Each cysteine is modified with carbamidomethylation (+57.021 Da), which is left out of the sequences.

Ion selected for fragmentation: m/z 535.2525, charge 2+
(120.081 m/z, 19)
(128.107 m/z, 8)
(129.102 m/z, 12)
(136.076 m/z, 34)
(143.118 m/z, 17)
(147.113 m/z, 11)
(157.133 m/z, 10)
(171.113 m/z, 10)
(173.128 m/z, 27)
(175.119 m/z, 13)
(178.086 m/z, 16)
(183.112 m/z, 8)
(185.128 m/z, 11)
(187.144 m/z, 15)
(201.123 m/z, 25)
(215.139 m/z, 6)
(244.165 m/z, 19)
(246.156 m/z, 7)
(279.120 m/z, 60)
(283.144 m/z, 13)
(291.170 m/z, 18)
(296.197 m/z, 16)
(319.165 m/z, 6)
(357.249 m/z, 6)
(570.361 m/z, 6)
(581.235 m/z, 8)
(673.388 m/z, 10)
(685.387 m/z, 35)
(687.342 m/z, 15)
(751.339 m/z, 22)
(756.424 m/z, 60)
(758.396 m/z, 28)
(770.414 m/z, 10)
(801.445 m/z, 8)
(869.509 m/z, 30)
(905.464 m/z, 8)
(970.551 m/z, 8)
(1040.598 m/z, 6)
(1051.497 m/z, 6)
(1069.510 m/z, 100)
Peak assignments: y1 175.12 | y5 581.24 | y7 751.34 | b2 319.17 | y7-CH4SO 687.34 | a1 178.09 | a2 291.17 | Y immonium 136.08
Best hit: [Acetyl]-YIAVGSM[Oxidation]DR
Certainty: 40%
Competing matches: -
Precursor neutral mass: 1068.490 Da

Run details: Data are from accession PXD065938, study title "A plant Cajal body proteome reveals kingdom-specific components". The sample is from Nicotiana benthamiana. Conditions of this sample: material: leaf nuclear fractions and isolated Cajal bodies; extract: fluorescence-activated sorted nuclei and particles, crosslink reversed; method: label-free, Orbitrap Exploris 480, top20 HCD; pooled peak list. Digestion protease: trypsin. Peaks come from MaxQuant's processed lists, in which most multiply charged fragments are given as 1+.